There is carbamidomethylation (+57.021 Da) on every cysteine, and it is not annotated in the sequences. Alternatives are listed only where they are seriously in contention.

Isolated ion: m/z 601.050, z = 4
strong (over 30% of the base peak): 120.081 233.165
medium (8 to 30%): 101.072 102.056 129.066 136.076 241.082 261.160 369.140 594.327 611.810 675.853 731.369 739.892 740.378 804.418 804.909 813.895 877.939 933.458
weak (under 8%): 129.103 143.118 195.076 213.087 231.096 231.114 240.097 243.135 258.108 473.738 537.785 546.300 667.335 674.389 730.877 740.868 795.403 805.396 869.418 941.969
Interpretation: FIEEQFEQYLRDESGLNRK
Probability correct: 99%
Mods: none; Molecular formula: C106H161N29O35; Calculated monoisotopic mass: 2400.1710 Da; Share of listed intensity explained: 73%; Backbone bonds with an ion: 9 of 18; From protein: Septin-1 (SEPTIN1, Q8WYJ6); Observed mass: 2400.171 Da
Fragment assignments: y6 = 674.39, y9++ = 537.79, y10++ = 594.33, y11++ = 675.85, y12++ = 739.89, y13++ = 804.42, y14++ = 877.94, y15++ = 941.97, b2 = 261.16, y1-H2O = 129.10, y11-NH3++ = 667.34, y12-H2O++ = 730.88, y12-NH3++ = 731.37, y13-H2O++ = 795.40, y14-NH3++ = 869.42, y15-NH3++ = 933.46, a2 = 233.17, internal-EQ-H2O = 240.10, internal-IE = 243.14, internal-EQ = 258.11, immonium Q = 101.07, immonium E = 102.06, immonium F = 120.08, immonium Y = 136.08

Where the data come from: Organism(s): Homo sapiens. Sample conditions: material: peripheral blood mononuclear cells; treatment: untreated control; extract: cytoplasmic proteins; method: LC-MS/MS, Q Exactive. For digestion, trypsin was used. Fragmentation mode: HCD.